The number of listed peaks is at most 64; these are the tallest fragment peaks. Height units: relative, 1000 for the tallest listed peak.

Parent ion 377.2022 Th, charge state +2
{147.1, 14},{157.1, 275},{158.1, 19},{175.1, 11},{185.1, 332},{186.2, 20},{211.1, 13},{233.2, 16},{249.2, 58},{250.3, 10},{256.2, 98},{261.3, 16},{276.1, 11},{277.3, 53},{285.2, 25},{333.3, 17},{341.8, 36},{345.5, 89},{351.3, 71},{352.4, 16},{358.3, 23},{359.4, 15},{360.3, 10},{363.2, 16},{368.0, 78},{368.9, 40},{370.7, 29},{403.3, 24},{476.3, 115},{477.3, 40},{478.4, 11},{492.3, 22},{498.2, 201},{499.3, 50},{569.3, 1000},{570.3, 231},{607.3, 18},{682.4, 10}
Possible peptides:
- ALAFGM(+15.99)K 95%
Elemental formula: C34H56N8O9S
Calculated monoisotopic mass: 752.3891 Da
Precursor error: +1.0 ppm
Explained intensity: 78%
Cleavages seen: 5 of 6
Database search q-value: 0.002
What each peak is: a2 = 157.1; b2 = 185.1; b3 = 256.2; y2-NH3 = 277.3; y5²⁺ = 285.2; y6²⁺ = 341.8; y3 = 351.3; y3 M+1 = 352.4; b4 = 403.3; y4 = 498.2; y4 M+1 = 499.3; y5 = 569.3; y5 M+1 = 570.3; b6 = 607.3

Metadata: Peptides were generated by digestion with trypsin. Expect fragment mass errors of up to 0.5 m/z.